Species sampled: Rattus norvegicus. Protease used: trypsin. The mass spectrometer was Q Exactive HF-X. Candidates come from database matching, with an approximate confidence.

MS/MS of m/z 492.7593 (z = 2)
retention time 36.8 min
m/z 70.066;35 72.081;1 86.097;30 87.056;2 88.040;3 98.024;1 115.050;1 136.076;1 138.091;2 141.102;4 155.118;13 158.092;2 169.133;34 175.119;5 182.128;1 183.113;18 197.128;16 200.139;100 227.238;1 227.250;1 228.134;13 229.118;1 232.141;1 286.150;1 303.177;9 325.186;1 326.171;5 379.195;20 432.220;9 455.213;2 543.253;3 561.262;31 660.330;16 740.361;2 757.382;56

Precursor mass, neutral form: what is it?
983.504 Da, found by subtracting 1.00728 from the m/z and multiplying the difference by 2.

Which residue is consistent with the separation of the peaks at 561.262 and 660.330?
Gap: 99.068 | Match: valine (V) | Residue mass: 99.068

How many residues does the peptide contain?
It has 9 residues.

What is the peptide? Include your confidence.
NLPVEEAGR (99%)

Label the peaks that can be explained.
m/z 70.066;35[imm(P)] 72.081;1[imm(V)] 86.097;30[imm(L/I)] 87.056;2[a1] 88.040;3[?] 98.024;1[?] 115.050;1[?] 136.076;1[?] 138.091;2[?] 141.102;4[?] 155.118;13[?] 158.092;2[y1-NH3] 169.133;34[internal PV-CO] 175.119;5[y1] 182.128;1[?] 183.113;18[?] 197.128;16[internal PV] 200.139;100[a2] 227.238;1[?] 227.250;1[?] 228.134;13[b2] 229.118;1[internal VE] 232.141;1[y2] 286.150;1[y3-NH3] 303.177;9[y3] 325.186;1[b3] 326.171;5[internal PVE] 379.195;20[y7++] 432.220;9[y4] 455.213;2[internal PVEE] 543.253;3[y5-H2O] 561.262;31[y5] 660.330;16[y6] 740.361;2[y7-NH3] 757.382;56[y7]

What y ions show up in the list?
y1, y2, y3, y4, y5, y6 and y7.